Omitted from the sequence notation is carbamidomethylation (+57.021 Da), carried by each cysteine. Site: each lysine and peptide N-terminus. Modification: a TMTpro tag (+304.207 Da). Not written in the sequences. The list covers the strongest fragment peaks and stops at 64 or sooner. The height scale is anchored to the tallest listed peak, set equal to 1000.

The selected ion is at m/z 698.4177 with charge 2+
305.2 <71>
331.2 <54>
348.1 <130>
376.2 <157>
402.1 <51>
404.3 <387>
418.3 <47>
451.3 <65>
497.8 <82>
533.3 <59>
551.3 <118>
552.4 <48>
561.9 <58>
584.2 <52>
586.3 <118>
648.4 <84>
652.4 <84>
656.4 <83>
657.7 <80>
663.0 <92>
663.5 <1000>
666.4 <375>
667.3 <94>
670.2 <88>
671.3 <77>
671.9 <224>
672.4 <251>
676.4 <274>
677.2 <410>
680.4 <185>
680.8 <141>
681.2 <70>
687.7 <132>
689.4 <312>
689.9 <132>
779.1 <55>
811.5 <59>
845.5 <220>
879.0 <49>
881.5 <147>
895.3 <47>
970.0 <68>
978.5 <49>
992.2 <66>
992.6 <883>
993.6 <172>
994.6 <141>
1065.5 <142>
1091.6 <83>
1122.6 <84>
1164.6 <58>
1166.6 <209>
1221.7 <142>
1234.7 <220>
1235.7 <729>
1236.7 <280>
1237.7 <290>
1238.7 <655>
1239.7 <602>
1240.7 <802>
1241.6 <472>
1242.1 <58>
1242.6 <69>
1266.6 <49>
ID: VFTTQIAGVR (99%)
Elemental formula: C57[13C]7H107N15[15N]2O17
Precursor error: +0.1 ppm
Explained intensity: 25%
Bond coverage: 8 of 9
Source protein: 5-oxoprolinase (KY5_1131c, A0A291Q354)
Protein positions: 309-318
Order taken from the database: T4-Q5
Peaks accounted for: 331.2 y3; 376.2 a1; 402.1 y4; 404.3 b1; 533.3 b2-H2O; 551.3 b2; 552.4 b2 M+1; 652.4 b3; 689.4 precursor-H2O++; 845.5 y8; 881.5 b5; 992.6 y9; 993.6 y9 M+1; 994.6 b6; 1065.5 b7; 1122.6 b8; 1221.7 b9

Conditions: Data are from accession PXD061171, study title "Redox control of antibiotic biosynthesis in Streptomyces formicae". The sample was taken from Streptomyces formicae. Conditions of this sample: material: whole-cell biomass; medium: SFM agar; time: 5 days growth. The enzyme used for digestion was trypsin. Acquired on Orbitrap Eclipse with CID. Low-resolution MS/MS; allow 0.5 m/z on fragment masses.